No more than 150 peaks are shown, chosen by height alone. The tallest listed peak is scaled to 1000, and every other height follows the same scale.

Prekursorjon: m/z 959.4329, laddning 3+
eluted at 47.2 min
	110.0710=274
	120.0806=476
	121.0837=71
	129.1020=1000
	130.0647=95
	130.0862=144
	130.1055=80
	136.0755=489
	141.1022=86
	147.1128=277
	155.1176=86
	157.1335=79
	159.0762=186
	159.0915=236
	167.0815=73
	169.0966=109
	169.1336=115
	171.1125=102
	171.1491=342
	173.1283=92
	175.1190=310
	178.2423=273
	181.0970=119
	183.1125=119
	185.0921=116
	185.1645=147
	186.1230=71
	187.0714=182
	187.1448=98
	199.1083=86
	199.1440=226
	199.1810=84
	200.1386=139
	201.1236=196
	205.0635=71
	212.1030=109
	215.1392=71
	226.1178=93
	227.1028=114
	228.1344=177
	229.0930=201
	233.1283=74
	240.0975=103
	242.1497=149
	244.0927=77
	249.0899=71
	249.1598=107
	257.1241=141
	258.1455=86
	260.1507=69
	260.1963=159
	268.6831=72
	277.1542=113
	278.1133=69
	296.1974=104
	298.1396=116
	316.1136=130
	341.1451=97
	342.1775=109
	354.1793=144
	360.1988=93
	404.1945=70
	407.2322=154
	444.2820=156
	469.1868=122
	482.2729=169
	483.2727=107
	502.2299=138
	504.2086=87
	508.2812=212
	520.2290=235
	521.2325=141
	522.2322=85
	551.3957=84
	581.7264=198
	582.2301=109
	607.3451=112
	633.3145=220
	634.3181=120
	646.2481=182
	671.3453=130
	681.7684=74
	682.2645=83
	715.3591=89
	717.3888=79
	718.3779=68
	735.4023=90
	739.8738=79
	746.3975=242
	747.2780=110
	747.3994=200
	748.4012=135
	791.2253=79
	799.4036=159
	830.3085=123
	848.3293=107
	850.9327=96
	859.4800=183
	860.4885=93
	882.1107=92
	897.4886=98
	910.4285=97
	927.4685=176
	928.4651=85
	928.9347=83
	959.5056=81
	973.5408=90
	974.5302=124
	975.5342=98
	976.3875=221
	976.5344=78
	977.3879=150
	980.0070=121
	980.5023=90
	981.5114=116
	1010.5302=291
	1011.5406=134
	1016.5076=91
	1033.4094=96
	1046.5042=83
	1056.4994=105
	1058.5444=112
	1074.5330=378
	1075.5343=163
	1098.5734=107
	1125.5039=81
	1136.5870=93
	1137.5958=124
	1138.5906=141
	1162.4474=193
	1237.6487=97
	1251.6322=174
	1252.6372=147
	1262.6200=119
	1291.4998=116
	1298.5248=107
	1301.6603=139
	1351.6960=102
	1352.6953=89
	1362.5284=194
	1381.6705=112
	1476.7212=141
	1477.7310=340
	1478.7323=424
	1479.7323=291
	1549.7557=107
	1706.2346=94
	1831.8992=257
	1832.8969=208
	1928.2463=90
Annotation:
147.1128,y1
260.1963,y2
407.2322,y3
508.2812,y4
671.3453,y5
799.4036,y6
927.4685,y7
1074.5330,y8
1301.6603,y10
185.0921,b2
469.1868,b4
747.2780,b6
848.3293,b7
976.3875,b8
1033.4094,b9
1162.4474,b10
581.7264,b10 2+
1291.4998,b11
646.2481,b11 2+
1362.5284,b12
681.7684,b12 2+
129.1020,y1-H2O
130.0862,y1-NH3
444.2820,y4-CH4SO
607.3451,y5-CH4SO
735.4023,y6-CH4SO
910.4285,y7-NH3
1010.5302,y8-CH4SO
1351.6960,y11-CH4SO
167.0815,b2-H2O
830.3085,b7-H2O
1298.5248,b12-CH4SO
316.1136,internal-GEE
342.1775,internal-NNL
404.1945,internal-FQQ
521.2325,internal-QQYT
110.0710,H immonium
120.0806,F immonium
136.0755,Y immonium
121.0837,F immonium iso1
130.1055,y1-H2O iso1
522.2322,internal-QQYT iso1
582.2301,b10 2+ iso1
682.2645,b12 2+ iso1
928.4651,y7 iso1
977.3879,b8 iso1
1011.5406,y8-CH4SO iso1
1075.5343,y8 iso1
1352.6953,y11-CH4SO iso1
First choice: SPM(+15.99)HDYTQGEEAVNNLFQQYTM(+15.99)LK, 0.99
Modifications: oxidation on M3 and oxidation on M22 | Formula: C124H186N32O43S2 | Monoisotopic mass: 2875.2793 Da | Error: -0.8 ppm | Bond coverage: 18 of 23 | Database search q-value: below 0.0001 | Observed mass: 2875.277 Da | Order not fixed by the main ion series: S1-P2, M3-H4, D5-Y6, V13-N14, N15-L16

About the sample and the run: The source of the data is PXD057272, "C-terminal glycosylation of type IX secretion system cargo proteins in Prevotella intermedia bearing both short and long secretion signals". The sample comes from Prevotella intermedia ATCC 25611 = DSM 20706. Sample conditions: strain: ATCC 25611; medium: brain-heart infusion and tryptic soy broth with hemin, vitamin K and cysteine; time: 24 h growth. The protease here was trypsin. For these measurements the instrument was Orbitrap Fusion Lumos.